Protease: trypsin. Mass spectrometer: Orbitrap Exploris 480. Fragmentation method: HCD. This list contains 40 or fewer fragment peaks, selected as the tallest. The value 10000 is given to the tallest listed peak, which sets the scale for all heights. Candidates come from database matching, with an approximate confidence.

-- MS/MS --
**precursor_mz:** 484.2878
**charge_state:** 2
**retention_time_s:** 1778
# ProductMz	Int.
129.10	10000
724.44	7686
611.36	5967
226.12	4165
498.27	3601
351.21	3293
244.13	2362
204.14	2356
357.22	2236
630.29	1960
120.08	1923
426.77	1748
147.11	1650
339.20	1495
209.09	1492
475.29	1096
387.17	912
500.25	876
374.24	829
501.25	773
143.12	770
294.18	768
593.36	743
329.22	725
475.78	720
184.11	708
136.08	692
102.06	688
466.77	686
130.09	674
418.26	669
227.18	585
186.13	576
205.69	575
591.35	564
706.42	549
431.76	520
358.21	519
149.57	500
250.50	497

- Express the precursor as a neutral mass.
  Neutral mass: 966.561 Da; formula: (m/z − 1.00728) × 2.

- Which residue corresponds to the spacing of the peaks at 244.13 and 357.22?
  Delta = 113.09; match: leucine or isoleucine (L/I) (residue mass 113.08).

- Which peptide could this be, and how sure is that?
    DKLLFFGK (firm, 99%)

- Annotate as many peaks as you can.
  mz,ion
147.11,y1 +K
204.14,y2 +G
351.21,y3 +F
498.27,y4 +F
611.36,y5 +L
724.44,y6 +L
426.77,y7++ +K
244.13,b2 +DK
357.22,b3 +L
129.10,y1-H2O
130.09,y1-NH3
186.13,y2-H2O
418.26,y7-NH3++
226.12,b2-H2O
339.20,b3-H2O
329.22,a3
475.29,precursor-H2O++
475.78,precursor-NH3++
227.18,internal LL
374.24,internal LLF
120.08,Imm-F

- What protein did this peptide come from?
  Recombinase RecA (C3Y92_15825, A0A4P6HT58, Solidesulfovibrio carbinolicus), residues 451 to 458.